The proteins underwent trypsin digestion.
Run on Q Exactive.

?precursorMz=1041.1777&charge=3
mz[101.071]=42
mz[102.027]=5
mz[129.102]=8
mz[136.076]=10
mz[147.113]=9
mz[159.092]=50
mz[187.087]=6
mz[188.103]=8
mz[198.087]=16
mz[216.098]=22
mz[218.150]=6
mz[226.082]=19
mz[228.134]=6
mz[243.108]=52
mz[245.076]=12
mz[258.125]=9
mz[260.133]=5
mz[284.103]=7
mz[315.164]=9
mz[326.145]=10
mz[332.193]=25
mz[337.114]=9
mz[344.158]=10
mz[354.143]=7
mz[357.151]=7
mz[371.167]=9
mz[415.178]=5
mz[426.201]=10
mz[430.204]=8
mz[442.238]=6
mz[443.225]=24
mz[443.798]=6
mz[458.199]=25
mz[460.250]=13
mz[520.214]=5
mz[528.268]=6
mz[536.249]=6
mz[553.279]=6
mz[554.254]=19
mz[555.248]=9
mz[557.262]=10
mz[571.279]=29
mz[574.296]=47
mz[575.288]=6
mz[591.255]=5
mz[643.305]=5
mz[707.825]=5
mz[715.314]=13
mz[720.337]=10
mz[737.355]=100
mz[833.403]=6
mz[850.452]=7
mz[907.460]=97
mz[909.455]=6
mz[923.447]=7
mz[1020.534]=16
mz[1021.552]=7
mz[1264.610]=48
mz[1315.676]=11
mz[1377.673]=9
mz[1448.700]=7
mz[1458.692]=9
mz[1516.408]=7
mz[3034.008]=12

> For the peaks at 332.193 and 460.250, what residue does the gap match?
With a residue mass of 128.059, glutamine (Q) matches the gap of 128.057.

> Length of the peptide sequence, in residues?
The peptide has 28 residues.

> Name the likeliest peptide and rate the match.
NTQNLSSTLAWNQQSAIDELGIYNQNAK
ID confidence: 99%
Other possibilities: none

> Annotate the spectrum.
imm Q 101.071, y1-H2O+ 129.102, imm Y 136.076, y1+ 147.113, imm W 159.092, a2+ 188.103, b2-H2O+ 198.087, b2+ 216.098, y2+ 218.150, internal-NL 228.134, internal-QN 243.108, internal-DE 245.076, internal-AW 258.125, y3-NH3+ 315.164, b3-H2O+ 326.145, y3+ 332.193, b3+ 344.158, internal-NQN 357.151, internal-NQQ 371.167, a4+ 430.204, y4-H2O+ 442.238, y4-NH3+ 443.225, b4+ 458.199, y4+ 460.250, internal-YNQN 520.214, b5-H2O+ 553.279, b5-NH3+ 554.254, y5-NH3+ 557.262, b5+ 571.279, y5+ 574.296, y10++ 575.288, y6-NH3+ 720.337, y6+ 737.355, y7-NH3+ 833.403, y7+ 850.452, y8+ 907.460, y9+ 1020.534, y11+ 1264.610, b13+ 1458.692

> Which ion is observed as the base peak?
m/z 737.355 represents y6+, namely the last 6 residues (YNQNAK), charge 1+.

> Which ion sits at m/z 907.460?
The identity of the m/z 907.460 peak is y8+: the last 8 residues (GIYNQNAK), charge 1+.

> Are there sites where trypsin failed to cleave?
Zero.

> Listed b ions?
b2, b3, b4, b5 and b13.